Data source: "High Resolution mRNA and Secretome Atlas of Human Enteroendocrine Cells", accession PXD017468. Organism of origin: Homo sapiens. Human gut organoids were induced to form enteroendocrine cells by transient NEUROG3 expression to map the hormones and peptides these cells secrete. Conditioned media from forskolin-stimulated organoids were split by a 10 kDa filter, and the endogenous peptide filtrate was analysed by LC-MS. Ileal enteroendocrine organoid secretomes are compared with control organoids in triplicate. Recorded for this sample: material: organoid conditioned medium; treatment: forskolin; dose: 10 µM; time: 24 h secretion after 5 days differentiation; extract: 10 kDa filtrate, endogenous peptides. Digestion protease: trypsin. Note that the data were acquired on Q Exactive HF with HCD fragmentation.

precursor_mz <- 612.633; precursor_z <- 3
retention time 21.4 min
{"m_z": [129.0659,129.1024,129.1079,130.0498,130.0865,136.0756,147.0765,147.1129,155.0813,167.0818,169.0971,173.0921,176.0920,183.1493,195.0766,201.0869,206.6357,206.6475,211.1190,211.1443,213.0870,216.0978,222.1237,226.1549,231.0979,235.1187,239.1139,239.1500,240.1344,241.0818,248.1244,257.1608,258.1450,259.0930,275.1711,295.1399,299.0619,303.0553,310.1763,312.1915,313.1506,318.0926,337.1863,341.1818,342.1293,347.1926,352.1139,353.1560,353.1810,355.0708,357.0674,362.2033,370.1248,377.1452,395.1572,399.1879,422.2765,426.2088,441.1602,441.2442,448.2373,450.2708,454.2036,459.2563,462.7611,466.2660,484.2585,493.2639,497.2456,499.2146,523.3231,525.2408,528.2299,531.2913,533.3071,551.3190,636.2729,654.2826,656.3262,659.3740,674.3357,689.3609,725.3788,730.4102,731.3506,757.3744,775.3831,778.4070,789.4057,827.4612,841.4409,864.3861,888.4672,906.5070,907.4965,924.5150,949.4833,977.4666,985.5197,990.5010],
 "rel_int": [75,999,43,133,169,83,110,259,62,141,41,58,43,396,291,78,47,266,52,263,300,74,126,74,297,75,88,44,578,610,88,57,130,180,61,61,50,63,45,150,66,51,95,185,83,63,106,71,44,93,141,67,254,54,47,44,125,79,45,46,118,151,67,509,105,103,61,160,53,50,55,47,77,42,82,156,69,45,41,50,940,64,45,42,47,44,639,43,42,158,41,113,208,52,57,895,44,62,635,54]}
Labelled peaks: 129.1024: y_1-H2O+, 130.0865: y_1-NH3+, 147.1129: y_1+, 173.0921: y_3-NH3++, 231.0979: a_2+, 241.0818: b_2-H2O+, 257.1608: y_2-H2O+, 258.1450: y_2-NH3+, 259.0930: b_2+, 275.1711: y_2+, 295.1399: internal PSQ-H2O, 313.1506: internal PSQ, 353.1560: internal NTH, 353.1810: internal PPAS, 362.2033: y_3+, 370.1248: b_3-H2O+, 441.1602: b_4-H2O+, 441.2442: y_4-H2O+, 454.2036: internal TNTH, 459.2563: y_4+, 462.7611: y_9++, 466.2660: internal PPASL, 531.2913: y_10++, 659.3740: y_6+, 689.3609: y_13++, 730.4102: y_7+, 789.4057: y_15++, 827.4612: y_8+, 906.5070: y_9-H2O+, 907.4965: y_9-NH3+, 924.5150: y_9+
Call: EEEATNTHPPASLPSQK
Confidence: 99%
Mods: none; Molecular formula: C77H122N22O30; Calculated mass: 1834.8697 Da; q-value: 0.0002; Protein match: Chromogranin-A (CHGA, P10645); Measured neutral mass: 1834.877 Da